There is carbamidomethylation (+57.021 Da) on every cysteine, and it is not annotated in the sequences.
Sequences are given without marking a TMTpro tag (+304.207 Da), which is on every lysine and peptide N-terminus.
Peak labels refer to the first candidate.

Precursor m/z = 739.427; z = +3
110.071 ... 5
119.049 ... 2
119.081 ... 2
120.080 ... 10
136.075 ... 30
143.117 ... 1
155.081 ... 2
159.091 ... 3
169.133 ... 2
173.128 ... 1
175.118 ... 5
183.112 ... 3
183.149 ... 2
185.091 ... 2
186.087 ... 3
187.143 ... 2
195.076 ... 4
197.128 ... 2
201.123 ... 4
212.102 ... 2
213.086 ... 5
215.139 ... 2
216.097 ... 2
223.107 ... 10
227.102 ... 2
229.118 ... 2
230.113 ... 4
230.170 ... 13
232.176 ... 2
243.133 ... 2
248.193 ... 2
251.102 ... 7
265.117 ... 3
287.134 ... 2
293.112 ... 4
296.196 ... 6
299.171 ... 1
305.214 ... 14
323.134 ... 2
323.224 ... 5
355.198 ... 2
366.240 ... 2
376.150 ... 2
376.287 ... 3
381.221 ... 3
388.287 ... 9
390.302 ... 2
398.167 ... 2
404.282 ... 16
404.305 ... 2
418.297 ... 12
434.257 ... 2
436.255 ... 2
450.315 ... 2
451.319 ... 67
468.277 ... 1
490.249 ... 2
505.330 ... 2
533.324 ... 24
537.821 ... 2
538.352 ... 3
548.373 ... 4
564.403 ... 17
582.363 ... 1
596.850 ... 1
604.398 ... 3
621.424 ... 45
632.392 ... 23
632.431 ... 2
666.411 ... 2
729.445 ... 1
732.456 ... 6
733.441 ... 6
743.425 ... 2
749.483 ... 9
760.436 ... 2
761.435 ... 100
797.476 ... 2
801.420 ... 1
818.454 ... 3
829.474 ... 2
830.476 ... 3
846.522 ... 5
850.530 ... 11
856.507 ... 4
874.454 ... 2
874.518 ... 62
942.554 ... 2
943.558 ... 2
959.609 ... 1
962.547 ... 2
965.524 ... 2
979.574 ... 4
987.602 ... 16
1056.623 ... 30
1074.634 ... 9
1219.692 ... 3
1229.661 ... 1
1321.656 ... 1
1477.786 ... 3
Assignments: 451.319 y1 +K | 564.403 y2 +L | 621.424 y3 +G | 749.483 y4 +Q | 850.530 y5 +T | 979.574 y6 +E | 1229.661 y8 +SY | 404.282 b1 +V | 533.324 b2 +E | 632.392 b3 +V | 761.435 b4 +E | 874.518 b5 +L | 987.602 b6 +L | 1074.634 b7 +S | 732.456 y4-17 | 962.547 y6-17 | 743.425 b4-18 | 856.507 b5-18 | 1056.623 b7-18 | 1219.692 b8-18 | 376.287 a1 | 505.330 a2 | 604.398 a3 | 733.441 a4 | 846.522 a5 | 959.609 a6 | 173.128 internal LS-28 | 183.112 internal LS-18 | 186.087 internal QG | 201.123 internal LS | 212.102 internal TQ-18 | 215.139 internal EL-28 | 223.107 internal SY-28 | 229.118 internal EV | 230.113 internal TQ | 243.133 internal EL | 251.102 internal SY | 265.117 internal YE-28 | 287.134 internal TQG | 293.112 internal YE | 299.171 internal QGL | 136.075 Y immonium | 305.214 tag ion
Rank 1: VEVELLSYETQGLK
Reliability: confident, 99%
PTMs: only the fixed ones; Matched intensity: 77%; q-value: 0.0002; Protein match: Dystonin (Dst, Q91ZU6); Protein positions: 5560-5573; Observed mass: 2215.259 Da; Order not shown by the fragments: none

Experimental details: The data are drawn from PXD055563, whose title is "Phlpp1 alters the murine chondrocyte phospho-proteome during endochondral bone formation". Sample: Mus musculus. Conditions of this sample: material: chondrocytes; extract: total protein (unenriched); fraction: 03. The proteins were cleaved with trypsin. Note that the instrument was Orbitrap Fusion Lumos.